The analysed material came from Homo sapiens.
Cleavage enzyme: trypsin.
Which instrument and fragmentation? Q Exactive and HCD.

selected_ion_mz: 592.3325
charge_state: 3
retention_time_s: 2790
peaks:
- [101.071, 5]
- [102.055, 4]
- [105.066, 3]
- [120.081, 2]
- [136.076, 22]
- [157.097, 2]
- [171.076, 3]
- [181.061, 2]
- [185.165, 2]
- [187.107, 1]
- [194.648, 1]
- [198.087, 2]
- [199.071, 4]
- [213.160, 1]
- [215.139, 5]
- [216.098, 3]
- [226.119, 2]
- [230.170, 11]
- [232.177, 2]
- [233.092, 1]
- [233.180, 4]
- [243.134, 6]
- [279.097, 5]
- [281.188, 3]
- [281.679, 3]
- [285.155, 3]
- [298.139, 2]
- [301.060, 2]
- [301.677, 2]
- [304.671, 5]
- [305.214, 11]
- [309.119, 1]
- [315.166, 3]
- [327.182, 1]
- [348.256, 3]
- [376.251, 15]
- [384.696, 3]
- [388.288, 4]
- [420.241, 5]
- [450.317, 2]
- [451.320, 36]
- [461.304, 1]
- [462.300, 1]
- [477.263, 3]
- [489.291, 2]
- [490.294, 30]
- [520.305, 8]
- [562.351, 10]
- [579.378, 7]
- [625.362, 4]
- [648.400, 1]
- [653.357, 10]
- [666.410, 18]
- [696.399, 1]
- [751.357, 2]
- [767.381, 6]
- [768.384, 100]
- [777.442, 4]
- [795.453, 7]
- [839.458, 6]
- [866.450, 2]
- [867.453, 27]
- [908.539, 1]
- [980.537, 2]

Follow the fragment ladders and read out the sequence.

The uncharged mass of the precursor at m/z 592.3325 (3+) is 1773.976 Da.

From the C-terminus, the y series, with water plus one proton (19.018) as its origin:
y1 451.320: +432.302 = K(+304.21)
y2 579.378: +128.058 = Q
y3 666.410: +87.032 = S
y4 795.453: +129.043 = E
y5 908.539: +113.086 = L/I
From the last y ion to the whole peptide (MH+): 866.44 = an open gap

b ladder from the N-terminus, baseline proton = 1.007:
b1 376.251: +375.244 = A with the terminal +304.21
b2 490.294: +114.043 = N
b3 653.357: +163.063 = Y
b4 768.384: +115.027 = D
b5 867.453: +99.069 = V
b6 980.537: +113.084 = L/I

The matched peptide reads [TMTpro]-ANYDVLESQK[TMTpro] and has a calculated mass of 1773.976 Da. The mass differences alone cannot distinguish L from I.

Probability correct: 99%
Marked peaks:
  101.071 imm. Q
  102.055 imm. E
  136.076 imm. Y
  185.165 int(VL-CO)
  198.087 int(SQ-H2O)
  213.160 int(VL)
  215.139 int(LE-CO)
  216.098 int(SQ)
  243.134 int(LE)
  279.097 int(YD)
  281.679 y2-NH3^2
  305.214 intact tag
  348.256 a1
  376.251 b1
  451.320 y1
  462.300 a2
  490.294 b2
  562.351 y2-NH3
  579.378 y2
  625.362 a3
  648.400 y3-H2O
  653.357 b3
  666.410 y3
  751.357 b4-NH3
  768.384 b4
  777.442 y4-H2O
  795.453 y4
  839.458 a5
  867.453 b5
  908.539 y5
  980.537 b6